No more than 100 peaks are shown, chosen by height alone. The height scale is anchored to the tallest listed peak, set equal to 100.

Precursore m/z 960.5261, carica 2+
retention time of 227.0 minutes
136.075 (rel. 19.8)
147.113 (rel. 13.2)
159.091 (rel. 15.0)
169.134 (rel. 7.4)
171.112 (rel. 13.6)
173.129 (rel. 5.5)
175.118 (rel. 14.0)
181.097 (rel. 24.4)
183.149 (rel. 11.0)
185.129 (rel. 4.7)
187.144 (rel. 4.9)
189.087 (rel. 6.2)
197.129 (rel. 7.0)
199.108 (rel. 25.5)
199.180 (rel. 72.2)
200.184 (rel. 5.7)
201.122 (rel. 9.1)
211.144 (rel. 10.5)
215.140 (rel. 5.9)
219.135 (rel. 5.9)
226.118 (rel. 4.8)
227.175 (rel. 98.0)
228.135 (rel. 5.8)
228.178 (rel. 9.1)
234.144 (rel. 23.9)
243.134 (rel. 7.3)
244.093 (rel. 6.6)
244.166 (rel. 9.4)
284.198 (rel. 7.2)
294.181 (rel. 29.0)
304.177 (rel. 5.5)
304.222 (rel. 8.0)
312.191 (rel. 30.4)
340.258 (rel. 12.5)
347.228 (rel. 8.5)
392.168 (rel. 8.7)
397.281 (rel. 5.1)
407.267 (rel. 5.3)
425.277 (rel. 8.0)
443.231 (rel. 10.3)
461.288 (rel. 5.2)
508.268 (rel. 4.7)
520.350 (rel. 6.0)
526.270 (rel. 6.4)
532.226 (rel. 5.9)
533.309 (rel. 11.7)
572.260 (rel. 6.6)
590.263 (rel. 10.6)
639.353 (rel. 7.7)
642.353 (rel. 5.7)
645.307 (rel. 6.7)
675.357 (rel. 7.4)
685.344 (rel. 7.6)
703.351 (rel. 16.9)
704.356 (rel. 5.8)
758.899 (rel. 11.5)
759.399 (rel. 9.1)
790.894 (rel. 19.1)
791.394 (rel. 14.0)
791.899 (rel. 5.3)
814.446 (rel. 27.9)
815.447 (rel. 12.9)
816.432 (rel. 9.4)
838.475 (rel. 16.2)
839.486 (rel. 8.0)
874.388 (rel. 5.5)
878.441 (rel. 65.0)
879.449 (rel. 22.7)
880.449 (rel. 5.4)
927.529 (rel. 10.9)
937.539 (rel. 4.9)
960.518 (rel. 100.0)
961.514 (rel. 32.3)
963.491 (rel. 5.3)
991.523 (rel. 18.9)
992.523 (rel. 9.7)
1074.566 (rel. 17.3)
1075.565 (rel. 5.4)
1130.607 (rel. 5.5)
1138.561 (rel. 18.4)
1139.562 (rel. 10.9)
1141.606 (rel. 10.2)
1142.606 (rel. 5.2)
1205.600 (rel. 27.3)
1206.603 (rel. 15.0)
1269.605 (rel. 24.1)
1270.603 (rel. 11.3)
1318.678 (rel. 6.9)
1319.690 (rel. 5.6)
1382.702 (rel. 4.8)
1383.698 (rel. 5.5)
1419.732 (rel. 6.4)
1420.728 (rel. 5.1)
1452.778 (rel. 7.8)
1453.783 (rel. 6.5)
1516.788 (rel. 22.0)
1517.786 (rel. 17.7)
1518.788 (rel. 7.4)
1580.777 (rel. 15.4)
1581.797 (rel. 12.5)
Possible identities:
1. IILPTIMM(ox)LPTM(ox)WLSK 0.98
Modifications: oxidation on M8 and oxidation on M12
Formula: C89H150N18O22S3
Theoretical neutral mass: 1919.0334 Da
Error: +2.2 ppm
Matched intensity: 69%
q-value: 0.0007
Source protein: NADH-ubiquinone oxidoreductase chain 4 (ND4, E1CJB8)
Residues: 4-19
Protein's organism: Callithrix jacchus
Neutral mass: 1919.038 Da
Labelled peaks: y1 147.113; immonium W 159.091; a2 199.180; a2 M+1 200.184; b2 227.175; b2 M+1 228.178; y2 234.144; int(LPT-18) 294.181; int(LPT) 312.191; b3 340.258; y3 347.228; int(IMM(ox)) 392.168; int(ILPT) 425.277; int(PTIM) 443.231; b5-18 520.350; y4 533.309; int(PTIMM(ox)) 590.263; int(PTM(ox)WL) 645.307; int(PTIMM(ox)L) 703.351; int(PTIMM(ox)L) M+1 704.356; y13-64(2+) 758.899; y13-64(2+) M+1 759.399; y13(2+) 790.894; y13(2+) M+1 791.394; y13(2+) M+2 791.899; y7-64 814.446; y7-64 M+1 815.447; y7 878.441; y7 M+1 879.449; y7 M+2 880.449; y8-64 927.529; precursor(2+) 960.518; y8 991.523; y8 M+1 992.523; y9-64 1074.566; y9-64 M+1 1075.565; y9 1138.561; y9 M+1 1139.562; y10-64 1205.600; y10-64 M+1 1206.603; y10 1269.605; y10 M+1 1270.603; y11-64 1318.678; y11-64 M+1 1319.690; y11 1382.702; y11 M+1 1383.698; y12-64 1419.732; y12-64 M+1 1420.728; y13-64 1516.788; y13-64 M+1 1517.786; y13-64 M+2 1518.788; y13 1580.777

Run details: Species listed for the study: Callithrix jacchus and Mus musculus. The study tracks how the protein composition of the postsynaptic density changes during brain development in mice (2 to 12 weeks) and common marmosets (0 to 24 months) using label-free proteomics of purified postsynaptic density fractions. This dataset holds a single marmoset brain run, so it supports no within-dataset comparison. Experimental condition: health: normal; time: adult; extract: postsynaptic density fraction. For digestion, trypsin was used. Instrument and fragmentation method: Q Exactive HF-X, HCD.